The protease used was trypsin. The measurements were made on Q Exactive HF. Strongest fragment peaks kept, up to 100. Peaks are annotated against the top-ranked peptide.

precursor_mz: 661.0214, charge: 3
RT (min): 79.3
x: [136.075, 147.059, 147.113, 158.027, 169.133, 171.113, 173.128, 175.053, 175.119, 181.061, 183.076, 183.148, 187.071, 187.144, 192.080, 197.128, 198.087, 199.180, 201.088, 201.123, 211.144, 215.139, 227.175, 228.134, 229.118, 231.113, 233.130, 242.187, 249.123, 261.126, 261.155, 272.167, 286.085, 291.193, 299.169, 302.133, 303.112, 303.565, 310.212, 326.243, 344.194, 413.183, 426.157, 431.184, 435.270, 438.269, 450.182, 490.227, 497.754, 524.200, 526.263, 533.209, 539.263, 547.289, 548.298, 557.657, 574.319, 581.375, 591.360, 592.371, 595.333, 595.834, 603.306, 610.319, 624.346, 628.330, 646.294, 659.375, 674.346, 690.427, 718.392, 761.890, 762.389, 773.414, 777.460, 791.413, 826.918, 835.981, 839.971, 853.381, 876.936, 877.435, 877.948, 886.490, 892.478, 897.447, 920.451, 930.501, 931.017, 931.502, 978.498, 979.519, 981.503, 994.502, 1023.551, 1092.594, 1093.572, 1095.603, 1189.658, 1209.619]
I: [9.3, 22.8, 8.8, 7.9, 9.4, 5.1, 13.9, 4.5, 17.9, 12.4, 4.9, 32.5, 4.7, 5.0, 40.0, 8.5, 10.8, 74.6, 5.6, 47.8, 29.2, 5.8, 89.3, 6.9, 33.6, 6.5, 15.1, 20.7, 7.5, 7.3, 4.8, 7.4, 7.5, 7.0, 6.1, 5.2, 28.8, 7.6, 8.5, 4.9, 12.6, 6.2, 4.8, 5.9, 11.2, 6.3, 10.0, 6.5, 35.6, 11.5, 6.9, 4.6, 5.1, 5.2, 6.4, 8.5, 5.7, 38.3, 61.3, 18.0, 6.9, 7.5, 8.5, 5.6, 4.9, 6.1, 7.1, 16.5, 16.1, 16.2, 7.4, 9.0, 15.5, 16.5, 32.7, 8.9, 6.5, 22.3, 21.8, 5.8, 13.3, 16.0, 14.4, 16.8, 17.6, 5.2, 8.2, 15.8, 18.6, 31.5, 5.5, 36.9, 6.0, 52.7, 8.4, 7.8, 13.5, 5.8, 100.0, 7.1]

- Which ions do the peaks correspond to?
  m/z 147.059: a1
m/z 175.119: y1
m/z 286.085: b2-NH3
m/z 302.133: int DSV
m/z 303.112: b2
m/z 435.270: y3
m/z 450.182: b3
m/z 533.209: b4-H2O
m/z 591.360: y5
m/z 595.333: y11++
m/z 595.834: y11++ M+1
m/z 646.294: b5-H2O
m/z 659.375: y12++
m/z 690.427: y6
m/z 777.460: y7
m/z 839.971: y15++
m/z 892.478: y8
m/z 979.519: y9
m/z 1092.594: y10
m/z 1189.658: y11

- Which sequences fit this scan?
  1. C[Propionamide]QFTLKPISDSVGVFLR (confidence 99%)
Apparently also in the isolation window: ILTEAEIDAHLVALAERD/3 at m/z 660.35, with b2 227.175, y4 490.227, y5 603.306, y6 674.346, y7 773.414, y9 1023.551, y11 1209.619